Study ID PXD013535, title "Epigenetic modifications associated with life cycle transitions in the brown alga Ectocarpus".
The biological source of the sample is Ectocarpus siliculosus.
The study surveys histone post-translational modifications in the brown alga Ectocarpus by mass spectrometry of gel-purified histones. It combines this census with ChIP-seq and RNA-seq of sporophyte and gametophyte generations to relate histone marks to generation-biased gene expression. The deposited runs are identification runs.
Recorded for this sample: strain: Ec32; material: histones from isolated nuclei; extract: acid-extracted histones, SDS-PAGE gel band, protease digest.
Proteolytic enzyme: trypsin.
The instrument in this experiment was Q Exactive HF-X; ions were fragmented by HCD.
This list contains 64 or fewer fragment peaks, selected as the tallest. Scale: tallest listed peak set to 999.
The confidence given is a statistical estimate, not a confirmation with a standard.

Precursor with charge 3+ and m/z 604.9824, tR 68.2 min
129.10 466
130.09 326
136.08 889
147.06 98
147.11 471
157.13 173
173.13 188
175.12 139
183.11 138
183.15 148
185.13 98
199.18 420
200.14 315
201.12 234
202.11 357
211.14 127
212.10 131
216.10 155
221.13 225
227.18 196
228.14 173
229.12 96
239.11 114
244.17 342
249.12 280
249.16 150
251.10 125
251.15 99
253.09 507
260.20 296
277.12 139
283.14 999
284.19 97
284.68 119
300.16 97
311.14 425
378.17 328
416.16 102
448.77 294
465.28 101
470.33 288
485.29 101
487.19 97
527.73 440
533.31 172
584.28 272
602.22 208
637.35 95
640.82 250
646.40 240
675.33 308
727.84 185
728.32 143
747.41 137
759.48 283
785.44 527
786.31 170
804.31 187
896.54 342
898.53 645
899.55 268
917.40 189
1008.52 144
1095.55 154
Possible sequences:
* HDYADTTIHLLC(+71.04)VLK (confidence 0.90)
Formula: C81H129N21O24S
Calculated monoisotopic mass: 1811.9240 Da
Explained intensity: 40%
Bonds covered: 12 of 14
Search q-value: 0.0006
Organism: Ectocarpus siliculosus
Measured neutral mass: 1811.925 Da
Order not fixed by the main ion series: H1-D2
Labelled peaks: y1-H2O at 129.10, y1-NH3 at 130.09, Y immonium at 136.08, y1 at 147.11, b2 at 253.09, y2 at 260.20, b3 at 416.16, y7++ at 448.77, int TIHL at 465.28, b4 at 487.19, b9++ at 527.73, y4 at 533.31, b10++ at 584.28, b5 at 602.22, b11++ at 640.82, y5 at 646.40, b12++ at 727.84, y6 at 759.48, b7-H2O at 786.31, b7 at 804.31, y7 at 896.54, b8 at 917.40